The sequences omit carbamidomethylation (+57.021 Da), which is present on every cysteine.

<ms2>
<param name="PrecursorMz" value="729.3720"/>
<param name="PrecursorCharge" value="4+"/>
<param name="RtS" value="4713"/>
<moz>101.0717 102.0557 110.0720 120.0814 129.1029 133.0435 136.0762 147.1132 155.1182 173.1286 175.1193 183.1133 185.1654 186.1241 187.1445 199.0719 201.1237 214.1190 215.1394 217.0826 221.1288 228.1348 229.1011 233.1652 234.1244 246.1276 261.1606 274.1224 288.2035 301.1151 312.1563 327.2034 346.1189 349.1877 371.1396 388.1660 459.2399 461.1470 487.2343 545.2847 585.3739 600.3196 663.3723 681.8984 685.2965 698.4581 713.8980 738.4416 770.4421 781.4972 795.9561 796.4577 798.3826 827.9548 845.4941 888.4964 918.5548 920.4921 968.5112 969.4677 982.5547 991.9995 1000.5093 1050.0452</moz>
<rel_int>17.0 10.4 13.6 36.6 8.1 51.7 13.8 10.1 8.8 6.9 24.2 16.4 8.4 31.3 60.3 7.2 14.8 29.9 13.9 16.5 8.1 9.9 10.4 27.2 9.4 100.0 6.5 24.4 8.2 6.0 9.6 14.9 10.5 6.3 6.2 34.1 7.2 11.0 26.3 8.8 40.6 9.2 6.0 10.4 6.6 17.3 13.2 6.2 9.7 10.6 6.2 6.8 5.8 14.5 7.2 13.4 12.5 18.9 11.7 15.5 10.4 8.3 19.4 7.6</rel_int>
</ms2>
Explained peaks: y1 +R 175.1193, y2 +L 288.2035, y5 +PTV 585.3739, y6 +L 698.4581, y7 +M[Oxidation] 845.4941, y8 +H 982.5547, y10++ +TK[GG] 663.3723, y11++ +T 713.8980, y12++ +I 770.4421, y13++ +D 827.9548, y15++ +GQ 920.4921, y16++ +C 1000.5093, y17++ +V 1050.0452, b2 +CI 274.1224, b3 +N 388.1660, b4 +V 487.2343, b5 +L 600.3196, y7-CH4SO 781.4972, y8-CH4SO 918.5548, y11-CH4SO++ 681.8984, y12-CH4SO++ 738.4416, y13-CH4SO++ 795.9561, y15-CH4SO++ 888.4964, y16-CH4SO++ 968.5112, y16-NH3++ 991.9995, b3-NH3 371.1396, b7-H2O 798.3826, a1 133.0435, a2 246.1276, a4 459.2399, internal LS-CO 173.1286, internal LS-H2O 183.1133, internal NV-CO 186.1241, internal IT-CO 187.1445, internal SE-H2O 199.0719, internal LS 201.1237, internal NV 214.1190, internal IT 215.1394, internal SE 217.0826, internal IN 228.1348, internal GQD 301.1151, internal INV 327.2034, internal CGQ 346.1189, internal CGQD 461.1470, imm(Q) 101.0717, imm(E) 102.0557, imm(H) 110.0720, y13-CH4SO++ isotope 796.4577
Shortlist:
#1 CINVLSEVCGQDITTK[GG]HM[Oxidation]LPTVLR | 99%
Mods: a diglycine remnant of ubiquitin on K16 and oxidation on M18; Chemical formula: C122H208N36O40S3; Precursor mass error: +2.7 ppm; Explained intensity: 81%; From protein: Serine/threonine-protein phosphatase 2A 65 kDa regulatory subunit A alpha isoform (PPP2R1A, P30153); Location: 504-527; Precursor neutral mass: 2913.459 Da; Specificity: one end was not made by the enzyme; Stretches of unproven order: C1-I2, S6-E7, G10-Q11, T15-K16, P20-V22

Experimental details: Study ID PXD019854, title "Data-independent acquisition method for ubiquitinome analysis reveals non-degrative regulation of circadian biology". This sample is of Homo sapiens origin. The sample: strain: U2OS; material: cells; treatment: MG132 (proteasome inhibitor); dose: 10 µM; time: 4 h; medium: DMEM with 10% fetal bovine serum; extract: diGly (K-ε-GG) antibody enrichment; fraction: pool P2. Digestion: trypsin. The spectra come from Q Exactive, and fragmentation was by HCD.